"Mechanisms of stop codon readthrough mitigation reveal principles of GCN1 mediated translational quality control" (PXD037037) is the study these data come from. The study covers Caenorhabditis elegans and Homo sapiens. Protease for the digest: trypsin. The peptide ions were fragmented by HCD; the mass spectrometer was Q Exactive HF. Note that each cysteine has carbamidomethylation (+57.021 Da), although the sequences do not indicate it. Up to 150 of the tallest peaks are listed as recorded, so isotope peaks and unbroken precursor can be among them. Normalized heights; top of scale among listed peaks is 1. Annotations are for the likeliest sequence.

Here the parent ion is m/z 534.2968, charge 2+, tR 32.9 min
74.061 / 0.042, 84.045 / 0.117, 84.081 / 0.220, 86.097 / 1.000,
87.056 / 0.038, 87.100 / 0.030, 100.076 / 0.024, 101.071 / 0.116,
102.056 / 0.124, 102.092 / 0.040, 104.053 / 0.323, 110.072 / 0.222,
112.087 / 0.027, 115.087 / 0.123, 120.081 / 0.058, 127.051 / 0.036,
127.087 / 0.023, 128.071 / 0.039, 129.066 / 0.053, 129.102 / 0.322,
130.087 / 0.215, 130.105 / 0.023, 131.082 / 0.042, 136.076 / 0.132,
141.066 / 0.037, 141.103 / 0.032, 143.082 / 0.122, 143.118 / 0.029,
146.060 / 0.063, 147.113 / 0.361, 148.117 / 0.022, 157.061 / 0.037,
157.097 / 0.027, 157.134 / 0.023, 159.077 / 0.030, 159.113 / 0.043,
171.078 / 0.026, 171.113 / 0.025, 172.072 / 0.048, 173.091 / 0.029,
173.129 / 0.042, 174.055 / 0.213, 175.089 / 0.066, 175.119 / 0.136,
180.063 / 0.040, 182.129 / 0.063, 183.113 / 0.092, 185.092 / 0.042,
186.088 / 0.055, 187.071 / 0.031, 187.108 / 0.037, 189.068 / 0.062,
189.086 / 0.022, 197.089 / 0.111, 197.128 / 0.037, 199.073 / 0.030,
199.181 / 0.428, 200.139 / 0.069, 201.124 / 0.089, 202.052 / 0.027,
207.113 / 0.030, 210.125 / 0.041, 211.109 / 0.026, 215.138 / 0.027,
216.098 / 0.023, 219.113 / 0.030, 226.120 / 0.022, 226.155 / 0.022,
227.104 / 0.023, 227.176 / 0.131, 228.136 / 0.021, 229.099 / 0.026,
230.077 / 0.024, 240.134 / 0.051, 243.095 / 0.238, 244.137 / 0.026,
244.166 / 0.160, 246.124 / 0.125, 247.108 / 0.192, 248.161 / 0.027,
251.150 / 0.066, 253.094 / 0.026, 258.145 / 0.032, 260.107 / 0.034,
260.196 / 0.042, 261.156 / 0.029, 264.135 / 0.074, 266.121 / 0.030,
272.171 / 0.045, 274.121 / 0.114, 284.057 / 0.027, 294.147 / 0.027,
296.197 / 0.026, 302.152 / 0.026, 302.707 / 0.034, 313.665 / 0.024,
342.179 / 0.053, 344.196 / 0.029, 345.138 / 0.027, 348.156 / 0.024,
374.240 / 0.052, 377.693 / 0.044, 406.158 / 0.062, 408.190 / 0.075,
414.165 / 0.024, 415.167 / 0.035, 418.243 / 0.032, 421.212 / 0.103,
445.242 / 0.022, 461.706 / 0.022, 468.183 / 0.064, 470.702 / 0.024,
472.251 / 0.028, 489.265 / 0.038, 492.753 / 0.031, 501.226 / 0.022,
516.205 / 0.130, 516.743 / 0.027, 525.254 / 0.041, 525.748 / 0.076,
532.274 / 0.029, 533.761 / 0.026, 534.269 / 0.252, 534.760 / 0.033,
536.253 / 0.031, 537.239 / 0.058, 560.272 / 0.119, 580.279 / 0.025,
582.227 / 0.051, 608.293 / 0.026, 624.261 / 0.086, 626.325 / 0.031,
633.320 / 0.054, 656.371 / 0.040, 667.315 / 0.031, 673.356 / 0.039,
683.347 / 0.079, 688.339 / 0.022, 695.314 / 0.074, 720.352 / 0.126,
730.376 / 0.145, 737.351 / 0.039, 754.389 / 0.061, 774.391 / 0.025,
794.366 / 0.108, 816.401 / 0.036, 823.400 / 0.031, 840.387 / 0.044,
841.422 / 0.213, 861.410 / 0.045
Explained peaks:
| m/z | ion |
|---|---|
| 147.113 | y_1 |
| 260.196 | y_2 |
| 374.240 | y_3 |
| 489.265 | y_4 |
| 626.325 | y_5 |
| 313.665 | y_5^2 |
| 683.347 | y_6 |
| 342.179 | y_6^2 |
| 754.389 | y_7 |
| 377.693 | y_7^2 |
| 841.422 | y_8 |
| 421.212 | y_8^2 |
| 227.176 | b_2 |
| 129.102 | y_1-18 |
| 130.087 | y_1-17 |
| 737.351 | y_7-17 |
| 823.400 | y_8-18 |
| 296.197 | b_3-18 |
| 199.181 | a_2 |
| 216.098 | internal-SAG |
| 84.081 | imm(K-17) |
| 86.097 | imm(L/I) |
| 87.056 | imm(N) |
| 110.072 | imm(H) |
| 87.100 | imm(L/I) isotope |
| 130.105 | y_1-18 isotope |
| 148.117 | y_1 isotope |
Ranked matches:
1. LLSAGHDNLK	almost certain, 99%
Mods: none
Molecular formula: C46H78N14O15
Matched intensity: 35%
Bond coverage: 8 of 9
Observed mass: 1066.579 Da